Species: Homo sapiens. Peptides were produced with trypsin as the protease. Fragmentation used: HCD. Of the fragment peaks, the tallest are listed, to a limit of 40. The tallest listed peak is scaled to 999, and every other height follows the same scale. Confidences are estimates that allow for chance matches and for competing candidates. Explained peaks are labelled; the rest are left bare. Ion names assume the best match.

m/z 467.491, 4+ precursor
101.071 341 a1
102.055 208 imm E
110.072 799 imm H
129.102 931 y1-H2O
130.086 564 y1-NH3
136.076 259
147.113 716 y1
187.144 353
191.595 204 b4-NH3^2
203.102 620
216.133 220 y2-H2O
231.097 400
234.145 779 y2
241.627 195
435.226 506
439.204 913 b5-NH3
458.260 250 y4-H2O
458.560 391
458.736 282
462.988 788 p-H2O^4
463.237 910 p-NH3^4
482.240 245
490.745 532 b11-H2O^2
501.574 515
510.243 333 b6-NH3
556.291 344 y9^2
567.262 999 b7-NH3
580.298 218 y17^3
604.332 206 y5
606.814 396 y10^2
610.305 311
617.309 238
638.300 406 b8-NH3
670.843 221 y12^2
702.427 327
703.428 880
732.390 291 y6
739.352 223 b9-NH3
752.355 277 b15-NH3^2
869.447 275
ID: QGGRGAGATLEHQQEISK (near certain, 99%)
Intensity explained: 68%; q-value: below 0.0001; From protein: Serine/threonine-protein kinase MRCK beta (CDC42BPB, Q9Y5S2); Residues: 668-685; Measured neutral mass: 1865.935 Da; Residues whose order the peaks leave open: G2-A6, G7-A8, L10-H12, Q14-I16